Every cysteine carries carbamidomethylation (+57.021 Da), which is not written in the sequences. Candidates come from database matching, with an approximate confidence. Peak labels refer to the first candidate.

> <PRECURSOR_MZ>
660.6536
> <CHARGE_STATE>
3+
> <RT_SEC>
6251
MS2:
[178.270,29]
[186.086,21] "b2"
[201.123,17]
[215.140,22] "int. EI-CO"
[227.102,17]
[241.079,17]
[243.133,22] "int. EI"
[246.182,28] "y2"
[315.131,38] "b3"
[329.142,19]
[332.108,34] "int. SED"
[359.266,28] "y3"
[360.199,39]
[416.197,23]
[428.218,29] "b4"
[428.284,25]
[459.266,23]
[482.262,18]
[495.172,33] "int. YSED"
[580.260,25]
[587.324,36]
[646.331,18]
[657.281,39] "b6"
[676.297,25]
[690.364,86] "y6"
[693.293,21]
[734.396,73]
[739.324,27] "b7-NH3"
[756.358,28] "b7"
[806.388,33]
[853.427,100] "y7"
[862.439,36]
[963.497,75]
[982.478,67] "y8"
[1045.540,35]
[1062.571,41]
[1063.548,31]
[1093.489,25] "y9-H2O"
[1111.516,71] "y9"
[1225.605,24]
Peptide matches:
#1 ANEINDVIEEYSEDIVK | 0.99
Modifications: none
Intensity explained: 50%
Backbone bonds with an ion: 11 of 16
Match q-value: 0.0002
Probably mixed in: LSCFGQLIVTQFQVGAGR/3 at m/z 661.02, with b2 201.123, y4 360.199, y5 459.266, y6 587.324, y7 734.396, b7 806.388, y9 963.497, y10 1062.571

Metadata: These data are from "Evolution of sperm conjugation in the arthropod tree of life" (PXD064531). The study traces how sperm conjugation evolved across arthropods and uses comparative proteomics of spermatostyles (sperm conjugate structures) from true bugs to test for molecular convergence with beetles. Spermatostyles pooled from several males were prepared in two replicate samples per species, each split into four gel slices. Sample details: organism: Cuerna striata; material: spermatostyles (pooled from several males); extract: SDS-PAGE gel slice, in-gel tryptic digest; fraction: gel slice 3. The peptides come from proteins digested with trypsin. Tandem mass spectra were obtained on Orbitrap Fusion Lumos.